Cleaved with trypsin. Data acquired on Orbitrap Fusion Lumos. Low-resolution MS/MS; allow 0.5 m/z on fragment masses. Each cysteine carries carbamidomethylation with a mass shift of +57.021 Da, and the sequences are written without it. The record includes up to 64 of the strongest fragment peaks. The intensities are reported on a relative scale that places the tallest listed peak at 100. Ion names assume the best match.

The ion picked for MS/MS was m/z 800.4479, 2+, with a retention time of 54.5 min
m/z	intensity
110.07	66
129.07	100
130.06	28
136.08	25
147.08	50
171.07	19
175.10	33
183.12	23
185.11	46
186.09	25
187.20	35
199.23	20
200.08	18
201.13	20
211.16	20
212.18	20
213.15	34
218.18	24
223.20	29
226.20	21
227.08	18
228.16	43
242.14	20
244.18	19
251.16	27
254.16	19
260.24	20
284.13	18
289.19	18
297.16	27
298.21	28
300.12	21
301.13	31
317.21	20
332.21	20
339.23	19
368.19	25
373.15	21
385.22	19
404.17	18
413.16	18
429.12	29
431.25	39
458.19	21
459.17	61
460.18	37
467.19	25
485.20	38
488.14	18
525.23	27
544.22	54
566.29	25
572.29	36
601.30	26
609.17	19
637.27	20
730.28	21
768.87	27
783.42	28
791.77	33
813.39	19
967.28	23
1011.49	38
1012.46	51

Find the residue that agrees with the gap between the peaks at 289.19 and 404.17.
For a gap of 114.98, the match is aspartate (D), with residue mass 115.03.

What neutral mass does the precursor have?
Computed: 1598.881 Da. Method: (m/z − 1.00728) × 2.

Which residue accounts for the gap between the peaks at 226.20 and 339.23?
The peaks are 113.03 apart, matching leucine or isoleucine (L/I) with residue mass 113.08.

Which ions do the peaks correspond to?
- immonium H, 110.07
- y1-18, 129.07
- y1, 147.08
- y2-17, 201.13
- y2, 218.18
- b2, 226.20
- y3, 289.19
- b3, 339.23
- y4, 404.17
- b4-18, 458.19
- b4-17, 459.17
- b5-17, 572.29
- p-18^2+, 791.77
- y8, 813.39
- y10, 1011.49

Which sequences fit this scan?
QPLHIPTPAQIDAAK
How sure: secure, 99%

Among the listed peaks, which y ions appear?
y1, y2, y3, y4, y8 and y10.

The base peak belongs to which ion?
mz=129.07; ion=y1-18; description=the last residue (K), charge 1+ after loss of water